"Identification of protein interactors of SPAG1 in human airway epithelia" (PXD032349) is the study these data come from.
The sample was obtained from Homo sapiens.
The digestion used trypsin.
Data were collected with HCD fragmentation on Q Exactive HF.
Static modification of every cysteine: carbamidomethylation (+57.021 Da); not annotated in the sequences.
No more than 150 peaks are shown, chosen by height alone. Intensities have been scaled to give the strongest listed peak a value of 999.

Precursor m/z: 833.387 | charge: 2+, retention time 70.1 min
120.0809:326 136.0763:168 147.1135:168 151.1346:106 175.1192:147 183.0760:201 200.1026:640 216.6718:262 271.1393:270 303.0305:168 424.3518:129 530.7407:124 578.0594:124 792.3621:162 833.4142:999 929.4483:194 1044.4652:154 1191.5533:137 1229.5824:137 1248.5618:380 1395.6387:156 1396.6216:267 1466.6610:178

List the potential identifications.
- AQAFGFDQTFQSYR [99%]

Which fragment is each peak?
175.1192 -> y1, 929.4483 -> y7, 1044.4652 -> y8, 1191.5533 -> y9, 1248.5618 -> y10, 1395.6387 -> y11, 1466.6610 -> y12, 200.1026 -> b2, 271.1393 -> b3, 183.0760 -> b2-NH3, 120.0809 -> immonium F, 136.0763 -> immonium Y

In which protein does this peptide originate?
Cilia- and flagella-associated protein 300 (CFAP300, Q9BRQ4), residues 45 to 58.

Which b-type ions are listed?
b2 and b3.

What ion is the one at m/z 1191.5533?
m/z 1191.5533 is due to y9, that is, the last 9 residues (FDQTFQSYR), charge 1+.

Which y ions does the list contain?
y1, y7, y8, y9, y10, y11 and y12.